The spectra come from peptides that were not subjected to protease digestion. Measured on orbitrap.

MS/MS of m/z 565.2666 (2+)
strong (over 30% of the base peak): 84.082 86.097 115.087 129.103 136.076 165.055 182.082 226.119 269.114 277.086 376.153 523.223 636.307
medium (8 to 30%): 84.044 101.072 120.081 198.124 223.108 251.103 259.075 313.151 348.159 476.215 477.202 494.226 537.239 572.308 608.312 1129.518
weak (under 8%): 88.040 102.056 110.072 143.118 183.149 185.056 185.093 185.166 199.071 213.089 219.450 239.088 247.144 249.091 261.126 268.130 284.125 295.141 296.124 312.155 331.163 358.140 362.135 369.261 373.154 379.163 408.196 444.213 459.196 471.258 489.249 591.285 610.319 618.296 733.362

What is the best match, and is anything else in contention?
M(+15.99)EVFLPQSY (99%)

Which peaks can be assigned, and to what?
| m/z | ion |
|---|---|
| 84.044 | imm E-18 |
| 86.097 | imm L/I |
| 101.072 | imm Q |
| 102.056 | imm E |
| 120.081 | imm F |
| 136.076 | imm Y |
| 182.082 | y1 |
| 198.124 | internal PQ-28 |
| 213.089 | b2-64 |
| 226.119 | internal PQ |
| 247.144 | internal VF |
| 249.091 | a2 |
| 251.103 | y2-18 |
| 259.075 | b2-18 |
| 269.114 | y2 |
| 277.086 | b2 |
| 295.141 | internal PQS-18 |
| 312.155 | b3-64 |
| 313.151 | internal PQS |
| 348.159 | a3 |
| 358.140 | b3-18 |
| 376.153 | b3 |
| 379.163 | y3-18 |
| 476.215 | y4-18 |
| 477.202 | y4-17 |
| 494.226 | y4 |
| 523.223 | b4 |
| 572.308 | b5-64 |
| 608.312 | a5 |
| 618.296 | b5-18 |
| 636.307 | b5 |
| 733.362 | b6 |
| 1129.518 | prec |

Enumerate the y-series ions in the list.
y1, y2 and y4.

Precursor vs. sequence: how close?
The expected m/z is 565.2654, making the error +2.2 ppm.